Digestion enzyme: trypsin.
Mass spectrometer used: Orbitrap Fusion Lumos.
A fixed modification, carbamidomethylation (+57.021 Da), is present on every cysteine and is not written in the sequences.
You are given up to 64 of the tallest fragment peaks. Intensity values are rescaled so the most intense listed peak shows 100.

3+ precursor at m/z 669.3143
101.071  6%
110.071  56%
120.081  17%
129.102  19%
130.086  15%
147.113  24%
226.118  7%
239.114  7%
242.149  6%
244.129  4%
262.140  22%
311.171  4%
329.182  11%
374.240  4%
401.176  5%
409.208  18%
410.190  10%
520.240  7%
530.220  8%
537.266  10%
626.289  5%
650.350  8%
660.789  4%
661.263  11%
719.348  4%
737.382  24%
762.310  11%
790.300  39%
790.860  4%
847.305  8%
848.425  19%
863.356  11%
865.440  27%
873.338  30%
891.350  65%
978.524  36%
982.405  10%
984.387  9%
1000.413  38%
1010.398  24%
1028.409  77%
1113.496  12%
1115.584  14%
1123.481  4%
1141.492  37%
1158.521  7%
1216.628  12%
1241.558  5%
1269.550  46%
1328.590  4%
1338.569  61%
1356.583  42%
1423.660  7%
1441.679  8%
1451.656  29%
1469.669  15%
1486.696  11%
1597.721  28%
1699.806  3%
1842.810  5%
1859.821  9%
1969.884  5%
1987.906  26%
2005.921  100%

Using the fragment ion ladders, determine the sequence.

The precursor at m/z 669.3143, charge 3+, has a neutral mass of 2004.921 Da.

The y ladder begins at 19.018 (water plus a proton) and is read from the C-terminus:
y1 147.113: +128.095 = K
y2 262.140: +115.027 = D
y3 409.208: +147.068 = F
y4 537.266: +128.058 = Q
y5 650.350: +113.084 = L/I
y6 737.382: +87.032 = S
y7 865.440: +128.058 = Q
y8 978.524: +113.084 = L/I
y9 1115.584: +137.060 = H
y10 1216.628: +101.044 = T
The whole peptide (MH+) lies 789.30 above the last y ion, matching unidentified residues

Starting from a proton (1.007), the b series reads from the N-terminus:
b? 401.176: +400.169 = unidentified residues
b? 530.220: +129.044 = E
b? 661.263: +131.043 = M
b? 790.300: +129.037 = E
b? 891.350: +101.050 = T
b? 1028.409: +137.059 = H
b? 1141.492: +113.083 = L/I
b? 1269.550: +128.058 = Q
b? 1356.583: +87.033 = S
b? 1469.669: +113.086 = L/I
b? 1597.721: +128.052 = Q
b? 1859.821: +262.100 = a gap consistent with D + F, or M + M
Remaining mass between the last b ion and MH+ - H2O: 128.10 = K

Putting the steps together: [400.169]EMETHLQSLQFDK. This is not a full sequence. Leu and Ile weigh the same, so both are written L.

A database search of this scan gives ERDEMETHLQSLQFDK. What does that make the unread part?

ERD weighs 400.171, for the gap of 400.169.
The whole peptide comes to 2004.921 Da, against 2004.921 measured.

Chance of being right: 98%
Fragment annotation:
- 101.071: imm(Q)
- 110.071: imm(H)
- 120.081: imm(F)
- 129.102: y1-H2O
- 130.086: y1-NH3
- 147.113: y1
- 239.114: internal-TH
- 242.149: internal-LQ
- 244.129: y2-H2O
- 262.140: y2
- 311.171: internal-LQS-H2O
- 329.182: internal-LQS
- 401.176: b3
- 409.208: y3
- 520.240: y4-NH3
- 530.220: b4
- 537.266: y4
- 650.350: y5
- 661.263: b5
- 737.382: y6
- 762.310: a6
- 790.300: b6
- 790.860: b13-NH3²⁺
- 863.356: a7
- 865.440: y7
- 873.338: b7-H2O
- 891.350: b7
- 978.524: y8
- 1000.413: a8
- 1010.398: b8-H2O
- 1028.409: b8
- 1113.496: a9
- 1115.584: y9
- 1123.481: b9-H2O
- 1141.492: b9
- 1216.628: y10
- 1241.558: a10
- 1269.550: b10
- 1328.590: a11
- 1338.569: b11-H2O
- 1356.583: b11
- 1441.679: a12
- 1451.656: b12-H2O
- 1469.669: b12
- 1597.721: b13
- 1842.810: b15-NH3
- 1859.821: b15
- 2005.921: precursor